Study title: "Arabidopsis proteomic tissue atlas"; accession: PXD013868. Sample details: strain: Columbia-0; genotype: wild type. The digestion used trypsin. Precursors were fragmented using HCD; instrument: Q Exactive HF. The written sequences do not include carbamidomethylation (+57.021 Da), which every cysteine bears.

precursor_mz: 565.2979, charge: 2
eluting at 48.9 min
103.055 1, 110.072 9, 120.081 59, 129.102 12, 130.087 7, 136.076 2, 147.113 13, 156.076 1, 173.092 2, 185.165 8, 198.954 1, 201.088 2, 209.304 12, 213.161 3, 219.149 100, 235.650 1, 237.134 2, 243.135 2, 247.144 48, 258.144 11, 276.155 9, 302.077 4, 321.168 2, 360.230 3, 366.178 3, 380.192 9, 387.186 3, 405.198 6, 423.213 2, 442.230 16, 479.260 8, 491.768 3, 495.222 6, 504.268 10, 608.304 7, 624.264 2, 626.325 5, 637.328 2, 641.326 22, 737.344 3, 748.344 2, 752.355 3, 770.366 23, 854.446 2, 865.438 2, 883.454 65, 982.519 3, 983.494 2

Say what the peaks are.
y(1) (147.113); y(2) (276.155); y(3) (405.198); y(4) (504.268); y(5) (641.326); y(5)^2 (321.168); y(6) (770.366); y(7) (883.454); y(7)^2 (442.230); y(8) (982.519); y(8)^2 (491.768); b(2) (247.144); b(3) (360.230); b(5) (626.325); b(7) (854.446); b(8) (983.494); y(1)-H2O (129.102); y(1)-NH3 (130.087); y(2)-H2O (258.144); y(3)-H2O (387.186); y(6)-H2O (752.355); y(7)-H2O (865.438); a(2) (219.149); int. VL-CO (185.165); int. VL (213.161); int. HV (237.134); int. LE (243.135); int. EHV (366.178); int. LEH (380.192); int. VLEH (479.260); int. EHVE (495.222); imm(H) (110.072); imm(F) (120.081)

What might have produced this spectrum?
FVLEHVEEK
Confidence in the match: 0.99

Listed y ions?
y1, y2, y3, y4, y5, y6, y7 and y8.